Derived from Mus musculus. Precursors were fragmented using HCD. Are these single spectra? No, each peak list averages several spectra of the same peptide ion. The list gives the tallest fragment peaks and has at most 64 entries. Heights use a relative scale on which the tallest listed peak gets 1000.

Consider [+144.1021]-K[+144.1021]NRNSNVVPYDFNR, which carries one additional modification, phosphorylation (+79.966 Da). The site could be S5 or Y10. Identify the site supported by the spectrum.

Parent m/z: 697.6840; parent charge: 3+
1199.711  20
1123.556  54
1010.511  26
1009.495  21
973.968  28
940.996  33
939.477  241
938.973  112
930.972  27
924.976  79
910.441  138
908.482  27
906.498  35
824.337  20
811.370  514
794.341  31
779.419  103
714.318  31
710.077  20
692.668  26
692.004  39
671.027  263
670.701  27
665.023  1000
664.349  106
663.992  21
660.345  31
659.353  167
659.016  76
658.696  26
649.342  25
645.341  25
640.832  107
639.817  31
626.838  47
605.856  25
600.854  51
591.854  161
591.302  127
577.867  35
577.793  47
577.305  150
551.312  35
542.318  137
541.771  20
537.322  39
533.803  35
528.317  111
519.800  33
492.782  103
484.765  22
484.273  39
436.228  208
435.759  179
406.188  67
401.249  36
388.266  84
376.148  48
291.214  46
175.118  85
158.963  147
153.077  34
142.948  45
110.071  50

The peptide is [+144.1021]-K[+144.1021]NRNS[+79.9663]NVVPYDFNR, with the modification on S5. Evidence: b7^2+ at 591.302, y6 at 811.370 and y7 at 910.441. Fits S5. Does not fit Y10.

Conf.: confident, 99%
Ions assigned: 175.12 (y1), 376.15 (PYD internal), 401.25 (b4^2+), 406.19 (y6^2+), 435.76 (b5-H3PO4^2+), 436.23 (y3), 492.78 (b6-H3PO4^2+), 541.77 (b6^2+), 542.32 (b7-H3PO4^2+), 591.30 (b7^2+), 591.85 (b8-H3PO4^2+), 640.83 (b8^2+), 665.02 (precursor-H3PO4^3+), 692.00 (precursor-NH3^3+), 714.32 (y5), 779.42 (b11-H3PO4^2+), 794.34 (y6-NH3), 811.37 (y6), 910.44 (y7), 1009.50 (y8), 1010.51 (y8 isotope), 1123.56 (y9)